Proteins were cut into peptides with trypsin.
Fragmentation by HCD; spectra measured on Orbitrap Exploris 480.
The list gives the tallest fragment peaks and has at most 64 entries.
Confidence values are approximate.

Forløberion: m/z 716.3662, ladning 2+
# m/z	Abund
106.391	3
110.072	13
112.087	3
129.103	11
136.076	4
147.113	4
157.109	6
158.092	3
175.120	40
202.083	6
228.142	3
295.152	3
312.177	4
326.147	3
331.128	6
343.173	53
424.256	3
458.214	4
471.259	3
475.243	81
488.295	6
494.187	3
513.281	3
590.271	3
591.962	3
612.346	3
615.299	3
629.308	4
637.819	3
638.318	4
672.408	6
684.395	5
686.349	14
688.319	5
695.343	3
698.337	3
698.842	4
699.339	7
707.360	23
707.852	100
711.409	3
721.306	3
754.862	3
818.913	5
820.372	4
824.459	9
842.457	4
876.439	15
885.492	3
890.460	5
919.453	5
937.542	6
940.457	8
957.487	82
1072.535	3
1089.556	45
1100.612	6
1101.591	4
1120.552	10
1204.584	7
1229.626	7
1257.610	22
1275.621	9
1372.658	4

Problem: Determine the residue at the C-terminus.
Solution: Residue: arginine (R).

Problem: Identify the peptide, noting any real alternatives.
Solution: {"RADGIVVMDYHR": 0.99}

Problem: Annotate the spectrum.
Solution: {"y1+": 175.120, "y2+": 312.177, "y3+": 475.243, "y4+": 590.271, "y5+": 721.306, "y6+": 820.372, "y7+": 919.453, "y9+": 1089.556, "y10+": 1204.584, "y11+": 1275.621, "y11++": 638.318, "b3+": 343.173, "b5+": 513.281, "b6+": 612.346, "b8+": 842.457, "b9+": 957.487, "b10+": 1120.552, "b11+": 1257.610, "b11++": 629.308, "y1-H2O+": 157.109, "y1-NH3+": 158.092, "y2-NH3+": 295.152, "y3-NH3+": 458.214, "y9-NH3+": 1072.535, "b3-NH3+": 326.147, "b9-NH3+": 940.457, "precursor-H2O++": 707.360, "precursor-NH3++": 707.852, "H immonium": 110.072, "R-NH3 immonium": 112.087, "Y immonium": 136.076}

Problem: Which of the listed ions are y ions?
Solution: y1, y2, y3, y4, y5, y6, y7, y9, y10 and y11.